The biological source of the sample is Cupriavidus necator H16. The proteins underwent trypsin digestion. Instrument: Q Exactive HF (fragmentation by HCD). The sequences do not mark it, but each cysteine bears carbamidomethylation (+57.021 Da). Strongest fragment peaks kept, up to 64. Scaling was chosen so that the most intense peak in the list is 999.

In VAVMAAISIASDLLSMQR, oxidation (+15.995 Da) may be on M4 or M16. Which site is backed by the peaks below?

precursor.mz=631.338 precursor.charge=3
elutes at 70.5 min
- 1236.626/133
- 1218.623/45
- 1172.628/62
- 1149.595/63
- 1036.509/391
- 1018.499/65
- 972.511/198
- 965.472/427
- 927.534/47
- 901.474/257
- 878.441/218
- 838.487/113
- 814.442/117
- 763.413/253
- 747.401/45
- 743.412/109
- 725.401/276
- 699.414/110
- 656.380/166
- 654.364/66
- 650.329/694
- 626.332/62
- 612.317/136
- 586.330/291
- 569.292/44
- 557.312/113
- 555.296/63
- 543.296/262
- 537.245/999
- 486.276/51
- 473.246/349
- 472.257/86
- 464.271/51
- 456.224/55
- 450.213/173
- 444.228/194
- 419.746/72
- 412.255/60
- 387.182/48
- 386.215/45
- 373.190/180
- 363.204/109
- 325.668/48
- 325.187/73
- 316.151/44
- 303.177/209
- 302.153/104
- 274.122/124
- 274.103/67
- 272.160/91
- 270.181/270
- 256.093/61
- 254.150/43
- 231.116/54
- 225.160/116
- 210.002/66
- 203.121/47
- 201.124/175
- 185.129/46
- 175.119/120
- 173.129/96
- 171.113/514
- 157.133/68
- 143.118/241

Putting the modification on M16 matches y4 at 537.245, y5 at 650.329 and y8 at 965.472; putting it on M4 does not. Position of the modification: M16. Written out: VAVMAAISIASDLLSM(ox)QR.

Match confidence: near certain, 99%
Peak annotations:
y1 +R: 175.119
y2 +Q: 303.177
y3 +M(ox): 450.213
y4 +S: 537.245
y5 +L: 650.329
y5^2+: 325.668
y6 +L: 763.413
y7 +D: 878.441
y8 +S: 965.472
y9 +A: 1036.509
y10 +I: 1149.595
y11 +S: 1236.626
b2 +VA: 171.113
b3 +V: 270.181
b5 +MA: 472.257
b6 +A: 543.296
b7 +I: 656.380
b8 +S: 743.412
b10 +IA: 927.534
y3-CH4SO: 386.215
y4-CH4SO: 473.246
y5-CH4SO: 586.330
y6-CH4SO: 699.414
y7-CH4SO: 814.442
y8-CH4SO: 901.474
y9-CH4SO: 972.511
y9-H2O: 1018.499
y11-CH4SO: 1172.628
y11-H2O: 1218.623
b8-H2O: 725.401
b9-H2O: 838.487
a2: 143.118
internal AI-CO: 157.133
internal IS-CO: 173.129
internal AI: 185.129
internal IS: 201.124
internal VM-CO: 203.121
internal VM: 231.116
internal AIS-H2O: 254.150
internal ASD-H2O: 256.093
internal AIS: 272.160
internal ASD: 274.103
internal MAA: 274.122
internal AVM: 302.153
internal SDL: 316.151
internal AVMA: 373.190